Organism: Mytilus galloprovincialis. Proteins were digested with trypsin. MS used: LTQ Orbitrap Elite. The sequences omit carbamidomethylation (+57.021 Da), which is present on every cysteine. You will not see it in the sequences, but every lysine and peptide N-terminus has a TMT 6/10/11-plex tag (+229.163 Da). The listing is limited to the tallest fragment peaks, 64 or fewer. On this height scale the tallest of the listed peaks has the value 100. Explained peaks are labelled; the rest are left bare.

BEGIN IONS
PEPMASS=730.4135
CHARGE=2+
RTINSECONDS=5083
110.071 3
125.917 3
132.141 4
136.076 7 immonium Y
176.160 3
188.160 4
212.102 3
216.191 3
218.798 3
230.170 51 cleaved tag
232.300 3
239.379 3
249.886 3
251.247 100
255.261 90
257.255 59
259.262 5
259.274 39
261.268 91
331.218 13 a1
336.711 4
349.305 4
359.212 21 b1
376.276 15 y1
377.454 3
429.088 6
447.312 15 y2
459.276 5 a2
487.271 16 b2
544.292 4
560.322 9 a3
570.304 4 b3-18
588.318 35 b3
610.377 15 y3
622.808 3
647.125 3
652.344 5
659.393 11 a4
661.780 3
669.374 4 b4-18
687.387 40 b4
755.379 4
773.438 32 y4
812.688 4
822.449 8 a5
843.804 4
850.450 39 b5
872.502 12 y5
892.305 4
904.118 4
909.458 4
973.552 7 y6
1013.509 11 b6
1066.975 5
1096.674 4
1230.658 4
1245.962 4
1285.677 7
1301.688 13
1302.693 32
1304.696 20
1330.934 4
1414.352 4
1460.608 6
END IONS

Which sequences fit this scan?
EQTVYYAK (secure)

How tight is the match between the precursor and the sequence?
The m/z calculates to 730.4135, so the error is 0.0 ppm.

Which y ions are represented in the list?
y1, y2, y3, y4, y5 and y6.

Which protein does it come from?
Mitochondrial-processing peptidase subunit beta (MGAL_10B028366, A0A8B6G0R5), residues 127 to 134.